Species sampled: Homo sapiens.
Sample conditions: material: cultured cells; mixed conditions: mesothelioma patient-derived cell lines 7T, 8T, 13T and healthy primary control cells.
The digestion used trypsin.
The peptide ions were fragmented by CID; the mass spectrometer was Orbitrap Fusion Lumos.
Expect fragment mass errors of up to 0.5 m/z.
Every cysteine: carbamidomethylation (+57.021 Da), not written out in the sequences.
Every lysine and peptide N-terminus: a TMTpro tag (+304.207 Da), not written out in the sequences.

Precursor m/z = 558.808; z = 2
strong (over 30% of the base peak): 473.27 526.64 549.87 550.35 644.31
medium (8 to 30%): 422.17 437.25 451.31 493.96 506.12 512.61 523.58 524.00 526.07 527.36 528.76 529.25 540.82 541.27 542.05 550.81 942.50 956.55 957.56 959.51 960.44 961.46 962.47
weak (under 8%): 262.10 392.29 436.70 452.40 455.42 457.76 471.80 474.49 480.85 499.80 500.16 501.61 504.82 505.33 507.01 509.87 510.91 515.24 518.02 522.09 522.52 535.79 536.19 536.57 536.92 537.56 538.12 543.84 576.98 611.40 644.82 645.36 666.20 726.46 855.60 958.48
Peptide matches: {"SHDQAVR": "highly likely, 90%"}
Bonds covered: 5 of 6; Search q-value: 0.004; Protein: Leukotriene A-4 hydrolase (LTA4H, P09960); Precursor neutral mass: 1115.601 Da; Residues whose order the peaks leave open: Q4-A5
Fragment annotation: 473.27 y4 | 392.29 b1 +S | 529.25 b2 +H | 644.31 b3 +D | 422.17 b5^2+ +QA | 942.50 b6 +V | 549.87 precursor-18^2+